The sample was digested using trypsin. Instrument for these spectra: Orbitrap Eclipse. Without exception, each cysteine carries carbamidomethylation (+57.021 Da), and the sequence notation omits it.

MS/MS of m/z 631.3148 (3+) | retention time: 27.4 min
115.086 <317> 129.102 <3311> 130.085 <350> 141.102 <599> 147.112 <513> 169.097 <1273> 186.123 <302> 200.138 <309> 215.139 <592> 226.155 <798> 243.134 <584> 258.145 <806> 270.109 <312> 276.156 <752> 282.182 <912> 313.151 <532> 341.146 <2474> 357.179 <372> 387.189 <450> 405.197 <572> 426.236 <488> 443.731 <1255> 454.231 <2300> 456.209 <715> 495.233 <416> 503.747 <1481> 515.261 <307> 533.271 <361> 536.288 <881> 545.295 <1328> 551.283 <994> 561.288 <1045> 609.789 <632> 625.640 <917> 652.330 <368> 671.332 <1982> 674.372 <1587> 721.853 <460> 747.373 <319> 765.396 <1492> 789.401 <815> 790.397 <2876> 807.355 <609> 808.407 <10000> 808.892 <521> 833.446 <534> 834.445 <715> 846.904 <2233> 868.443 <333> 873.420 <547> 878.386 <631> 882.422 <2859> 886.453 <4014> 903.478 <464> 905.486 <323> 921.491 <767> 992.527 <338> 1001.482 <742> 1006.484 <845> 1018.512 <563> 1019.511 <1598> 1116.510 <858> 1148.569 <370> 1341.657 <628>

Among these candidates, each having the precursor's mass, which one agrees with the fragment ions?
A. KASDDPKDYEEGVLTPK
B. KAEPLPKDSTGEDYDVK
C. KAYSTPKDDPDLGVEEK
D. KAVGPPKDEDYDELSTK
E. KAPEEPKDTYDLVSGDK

Result: C, KAYSTPKDDPDLGVEEK. Matches among the b and y ions: 5 for A, 6 for B, 22 for C, 5 for D and 7 for E.

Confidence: 99%
Identified fragments: {"y1-H2O+": 129.102, "y1-NH3+": 130.085, "y1+": 147.112, "b2+": 200.138, "PK internal": 226.155, "y2-H2O+": 258.145, "y2+": 276.156, "y3-H2O+": 387.189, "y3+": 405.197, "y8++": 443.731, "PKDD internal": 456.209, "b9-NH3++": 495.233, "b9++": 503.747, "b5-H2O+": 533.271, "b5+": 551.283, "y5+": 561.288, "b11++": 609.789, "parent-NH3+++": 625.640, "y12++": 671.332, "y6+": 674.372, "y13++": 721.853, "y7+": 789.401, "b15++": 808.892, "y15++": 846.904, "y8-H2O+": 868.443, "b16++": 873.420, "y16++": 882.422, "y8+": 886.453, "y9+": 1001.482, "b9+": 1006.484, "y10+": 1116.510, "y12+": 1341.657}